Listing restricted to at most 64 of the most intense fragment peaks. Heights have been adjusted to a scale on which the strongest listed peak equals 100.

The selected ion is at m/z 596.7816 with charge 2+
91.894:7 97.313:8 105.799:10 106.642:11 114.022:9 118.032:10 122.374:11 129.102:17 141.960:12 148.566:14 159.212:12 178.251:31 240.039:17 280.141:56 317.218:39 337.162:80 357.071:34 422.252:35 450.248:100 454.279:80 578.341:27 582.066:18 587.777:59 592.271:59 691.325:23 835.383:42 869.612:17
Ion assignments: 592.271 = y6 | 691.325 = y7 | 835.383 = y9 | 337.162 = y7-H2O^2+ | 587.777 = prec-H2O^2+
Interpretation: QTQGSVN[Deamidated]GSASR
Confidence: about even, 55%
Observed mass: 1191.549 Da

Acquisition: Sample conditions: organism: Saccharomyces cerevisiae. Proteins were proteolysed with trypsin. Fragment ions were generated by HCD.